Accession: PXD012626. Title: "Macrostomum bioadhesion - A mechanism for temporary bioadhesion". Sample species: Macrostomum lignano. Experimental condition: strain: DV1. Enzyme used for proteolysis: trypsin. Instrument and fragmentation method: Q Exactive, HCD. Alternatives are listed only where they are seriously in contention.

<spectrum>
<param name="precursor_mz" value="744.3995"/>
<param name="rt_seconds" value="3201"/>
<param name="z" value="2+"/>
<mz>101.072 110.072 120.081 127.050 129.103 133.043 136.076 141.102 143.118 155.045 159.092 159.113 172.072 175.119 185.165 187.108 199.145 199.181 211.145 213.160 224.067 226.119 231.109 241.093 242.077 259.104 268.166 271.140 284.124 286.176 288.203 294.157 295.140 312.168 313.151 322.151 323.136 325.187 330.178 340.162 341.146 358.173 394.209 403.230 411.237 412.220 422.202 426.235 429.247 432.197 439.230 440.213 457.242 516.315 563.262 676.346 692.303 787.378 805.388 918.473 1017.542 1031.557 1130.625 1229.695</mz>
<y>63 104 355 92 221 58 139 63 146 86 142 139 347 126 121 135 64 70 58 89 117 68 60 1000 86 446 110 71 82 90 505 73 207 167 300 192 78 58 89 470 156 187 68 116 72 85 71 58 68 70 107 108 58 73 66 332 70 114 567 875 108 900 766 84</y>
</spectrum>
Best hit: GNSVVILEC[Carbamidomethyl]LDRI
Reliability: very high, 99%
Precursor mass error: +2.1 ppm; Intensity explained: 70%; Bonds covered: 10 of 12; Order taken from the database: G1-N2, R12-I13
Identified fragments: 241.093 = b3-H2O; 1031.557 = y8; 918.473 = y7; 1130.625 = y9; 805.388 = y6; 288.203 = y2; 340.162 = b4-H2O; 259.104 = b3; 172.072 = b2; 676.346 = y5; 358.173 = b4; 341.146 = b4-NH3; 159.113 = internal SV-CO; 187.108 = internal SV; 185.165 = internal VI-CO; 403.230 = y3; 787.378 = y6-H2O; 268.166 = internal SVV-H2O; 440.213 = b5-NH3; 439.230 = b5-H2O; 286.176 = internal SVV; 330.178 = a4; 213.160 = internal VI; 242.077 = b3-NH3; 155.045 = b2-NH3; 1229.695 = y10; 516.315 = y4; 429.247 = a5; 199.145 = internal VV; 231.109 = a3; 457.242 = b5; 133.043 = imm(C(cam))